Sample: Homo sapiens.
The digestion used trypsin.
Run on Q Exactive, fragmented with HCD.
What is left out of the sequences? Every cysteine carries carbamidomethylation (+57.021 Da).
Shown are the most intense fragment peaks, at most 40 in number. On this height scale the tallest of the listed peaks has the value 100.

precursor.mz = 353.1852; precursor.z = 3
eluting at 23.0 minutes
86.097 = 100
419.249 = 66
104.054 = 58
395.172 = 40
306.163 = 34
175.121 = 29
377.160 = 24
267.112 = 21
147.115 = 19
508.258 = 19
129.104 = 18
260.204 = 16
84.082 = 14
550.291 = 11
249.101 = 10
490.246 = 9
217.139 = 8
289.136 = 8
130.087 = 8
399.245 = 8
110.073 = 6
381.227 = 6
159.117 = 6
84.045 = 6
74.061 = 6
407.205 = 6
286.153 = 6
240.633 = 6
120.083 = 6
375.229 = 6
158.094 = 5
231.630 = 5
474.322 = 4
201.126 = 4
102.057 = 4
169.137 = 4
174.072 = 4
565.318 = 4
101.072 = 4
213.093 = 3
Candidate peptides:
1) EHQLMLMR - 99%
Formula: C44H76N14O12S2
Calculated mass: 1056.5209 Da
Explained intensity: 73%
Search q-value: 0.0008
Protein match: Paraspeckle component 1 (PSPC1, Q8WXF1)
Position in protein: 314-321
Order not shown by the fragments: E1-H2
Fragment annotation: 84.045 is imm E-H2O, 86.097 is imm L/I, 101.072 is imm Q, 102.057 is a1, 104.054 is imm M, 110.073 is imm H, 158.094 is y1-NH3, 175.121 is y1, 249.101 is b2-H2O, 267.112 is b2, 289.136 is y2-NH3, 306.163 is y2, 377.160 is b3-H2O, 395.172 is b3, 419.249 is y3, 490.246 is b4-H2O, 508.258 is b4, 550.291 is y4